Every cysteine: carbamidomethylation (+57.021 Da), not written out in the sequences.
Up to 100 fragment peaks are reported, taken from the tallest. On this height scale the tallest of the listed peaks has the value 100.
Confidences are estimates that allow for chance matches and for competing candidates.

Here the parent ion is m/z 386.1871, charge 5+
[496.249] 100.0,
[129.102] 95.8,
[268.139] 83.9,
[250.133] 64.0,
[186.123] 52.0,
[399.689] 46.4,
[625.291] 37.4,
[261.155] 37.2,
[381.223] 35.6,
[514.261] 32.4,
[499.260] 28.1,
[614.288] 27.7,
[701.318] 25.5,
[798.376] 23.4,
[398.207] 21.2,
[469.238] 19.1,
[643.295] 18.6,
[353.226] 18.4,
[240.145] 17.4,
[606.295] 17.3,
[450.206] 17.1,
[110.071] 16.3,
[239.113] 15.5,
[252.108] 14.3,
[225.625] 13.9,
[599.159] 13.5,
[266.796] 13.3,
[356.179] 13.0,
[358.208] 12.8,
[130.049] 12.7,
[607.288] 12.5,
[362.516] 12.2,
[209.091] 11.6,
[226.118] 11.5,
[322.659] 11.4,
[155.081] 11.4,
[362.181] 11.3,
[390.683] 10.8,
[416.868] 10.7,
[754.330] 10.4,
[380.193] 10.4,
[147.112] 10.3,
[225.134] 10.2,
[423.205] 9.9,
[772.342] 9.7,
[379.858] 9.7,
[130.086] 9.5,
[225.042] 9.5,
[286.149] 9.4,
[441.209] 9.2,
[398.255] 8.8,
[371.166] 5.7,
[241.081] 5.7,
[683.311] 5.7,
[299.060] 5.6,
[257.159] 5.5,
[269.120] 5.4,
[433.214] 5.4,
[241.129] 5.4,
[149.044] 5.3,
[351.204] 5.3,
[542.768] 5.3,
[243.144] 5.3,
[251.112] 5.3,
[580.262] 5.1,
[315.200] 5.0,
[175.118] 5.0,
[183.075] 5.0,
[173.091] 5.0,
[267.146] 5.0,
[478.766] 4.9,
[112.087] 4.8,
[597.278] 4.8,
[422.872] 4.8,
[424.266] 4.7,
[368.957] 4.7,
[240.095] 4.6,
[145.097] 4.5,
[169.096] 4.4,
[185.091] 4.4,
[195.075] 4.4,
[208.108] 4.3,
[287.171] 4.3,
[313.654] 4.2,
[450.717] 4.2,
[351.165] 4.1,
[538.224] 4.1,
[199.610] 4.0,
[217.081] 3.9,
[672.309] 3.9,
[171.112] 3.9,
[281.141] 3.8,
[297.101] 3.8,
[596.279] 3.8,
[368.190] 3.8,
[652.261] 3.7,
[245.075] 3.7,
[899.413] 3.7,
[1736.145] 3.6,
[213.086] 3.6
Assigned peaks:
* 147.11 = y1 +K
* 261.16 = y2 +N
* 398.21 = y3 +H
* 199.61 = y3^2
* 499.26 = y4 +T
* 250.13 = y4^2
* 614.29 = y5 +D
* 701.32 = y6 +S
* 351.17 = y6^2
* 798.38 = y7 +P
* 399.69 = y7^2
* 266.80 = y7^3
* 899.41 = y8 +T
* 450.21 = y8^2
* 542.77 = y10^2 +GK
* 362.18 = y10^3
* 286.15 = b2 +ER
* 514.26 = b4 +LD
* 643.30 = b5 +E
* 772.34 = b6 +E
* 129.10 = y1-H2O
* 130.09 = y1-NH3
* 243.14 = y2-H2O
* 241.13 = y4-H2O^2
* 596.28 = y5-H2O
* 683.31 = y6-H2O
* 390.68 = y7-H2O^2
* 441.21 = y8-H2O^2
* 268.14 = b2-H2O
* 269.12 = b2-NH3
* 381.22 = b3-H2O
* 496.25 = b4-H2O
* 625.29 = b5-H2O
* 754.33 = b6-H2O
* 185.09 = int(PS)
* 186.12 = int(GK)
* 217.08 = int(DT)
* 239.11 = int(TH)
* 245.08 = int(DE)
* 252.11 = int(HN)
* 257.16 = int(AGK)
* 287.17 = int(GKT)
* 358.21 = int(AGKT)
* 538.22 = int(PSDTH)
* 652.26 = int(PSDTHN)
* 110.07 = immonium H
* 112.09 = immonium R-NH3
* 362.52 = y10^3+i
Leading candidate: ERLDEEAGKTPSDTHNK (prob. 99%)
Modifications: none
Precursor error: -4.5 ppm
Source protein: Protein lin-37 homolog (LIN37, Q96GY3)
Position in protein: 38-54
Species: Homo sapiens

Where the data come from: The sample material stems from Homo sapiens. Protein cleavage by trypsin. Spectra were acquired by HCD fragmentation.